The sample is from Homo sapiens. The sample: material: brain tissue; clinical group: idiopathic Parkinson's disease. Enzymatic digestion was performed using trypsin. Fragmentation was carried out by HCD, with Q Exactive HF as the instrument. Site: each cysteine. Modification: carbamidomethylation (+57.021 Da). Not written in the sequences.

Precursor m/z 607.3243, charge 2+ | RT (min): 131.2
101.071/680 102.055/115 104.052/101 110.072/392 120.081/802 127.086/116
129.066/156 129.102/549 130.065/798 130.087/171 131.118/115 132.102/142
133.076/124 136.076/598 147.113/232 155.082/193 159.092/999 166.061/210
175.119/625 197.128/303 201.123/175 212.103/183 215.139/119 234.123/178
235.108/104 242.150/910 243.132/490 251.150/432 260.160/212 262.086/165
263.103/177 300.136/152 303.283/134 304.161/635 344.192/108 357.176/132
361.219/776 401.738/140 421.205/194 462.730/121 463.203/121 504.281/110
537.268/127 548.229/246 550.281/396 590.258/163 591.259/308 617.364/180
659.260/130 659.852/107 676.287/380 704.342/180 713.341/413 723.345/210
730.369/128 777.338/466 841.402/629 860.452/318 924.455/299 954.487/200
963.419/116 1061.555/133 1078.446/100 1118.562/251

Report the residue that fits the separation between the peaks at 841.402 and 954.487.
Observed difference: 113.085. Matching residue: leucine or isoleucine (L/I). Residue mass: 113.084.

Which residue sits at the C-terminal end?
Leucine or isoleucine, L/I.

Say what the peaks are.
242.150 = y2-H2O; 101.071 = imm(Q); 841.402 = b7; 136.076 = imm(Y); 243.132 = y2-NH3; 251.150 = b2; 713.341 = b6; 550.281 = b5; 110.072 = imm(H); 591.259 = int(PMAYQ); 260.160 = y2; 954.487 = b8; 421.205 = b7^2; 704.342 = int(PMAYQL); 300.136 = int(PMA); 132.102 = y1; 357.176 = b6^2; 463.203 = int(PMAY); 104.052 = imm(M)

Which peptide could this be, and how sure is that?
IHPMAYQLQL (very high)

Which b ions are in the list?
b2, b5, b6, b7 and b8.

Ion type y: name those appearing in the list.
y1 and y2.

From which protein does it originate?
Casein kinase II subunit beta (CSNK2B, P67870), residues 192 to 201.